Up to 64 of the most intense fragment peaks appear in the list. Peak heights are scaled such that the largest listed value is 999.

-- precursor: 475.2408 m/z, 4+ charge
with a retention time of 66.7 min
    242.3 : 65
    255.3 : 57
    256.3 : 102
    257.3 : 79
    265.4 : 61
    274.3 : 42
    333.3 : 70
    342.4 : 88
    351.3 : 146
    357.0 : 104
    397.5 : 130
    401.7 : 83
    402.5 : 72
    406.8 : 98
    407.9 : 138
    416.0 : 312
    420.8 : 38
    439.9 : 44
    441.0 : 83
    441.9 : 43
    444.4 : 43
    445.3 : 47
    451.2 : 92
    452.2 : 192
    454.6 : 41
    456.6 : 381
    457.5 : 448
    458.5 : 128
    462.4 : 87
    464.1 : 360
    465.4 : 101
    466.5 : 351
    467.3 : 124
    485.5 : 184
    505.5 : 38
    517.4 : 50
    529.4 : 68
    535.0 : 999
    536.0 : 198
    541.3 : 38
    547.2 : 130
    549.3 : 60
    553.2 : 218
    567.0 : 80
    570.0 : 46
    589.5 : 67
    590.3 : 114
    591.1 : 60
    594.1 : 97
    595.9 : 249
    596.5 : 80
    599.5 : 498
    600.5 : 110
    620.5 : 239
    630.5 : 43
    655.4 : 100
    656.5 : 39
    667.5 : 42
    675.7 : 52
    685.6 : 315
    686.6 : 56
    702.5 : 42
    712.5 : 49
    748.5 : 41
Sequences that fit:
1. LKGTED[Carbamidomethyl]EVEKYSESVK, probability 65%
2. LKGTE[Carbamidomethyl]DEVEKYSESVK, probability 10%
3. LKGTEDE[Carbamidomethyl]VEKYSESVK, probability 5%
Same sequence; the site is what is uncertain.
Source protein: Tropomyosin beta chain (TPM2, P07951); Residues: 50-65; Taxon: Homo sapiens; Neutral mass: 1896.934 Da
Annotation (best match): y_3 (333.3), y_4 (462.4), y_5 (549.3), y_8^2 (485.5), y_9^2 (535.0), y_10^2 (599.5), y_11^2 (685.6), y_11^3 (457.5), y_14^3 (553.2), y_15^3 (595.9), b_2 (242.3), b_5 (529.4), b_7^2 (416.0), b_8^2 (465.4), b_10^2 (594.1), y_9^3 or y_6^2 (357.0)

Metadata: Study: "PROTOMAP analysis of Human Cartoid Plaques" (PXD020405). Sampled organism(s): Homo sapiens. Sample details: material: carotid atherosclerotic plaque tissue; clinical group: carotid atherosclerosis; method: SDS-PAGE in-gel tryptic digest, label-free LC-MS/MS; fraction: gel band 14. Enzyme: trypsin. Fragmentation | CID. Fragment masses are of low resolution, good to about 0.5 m/z.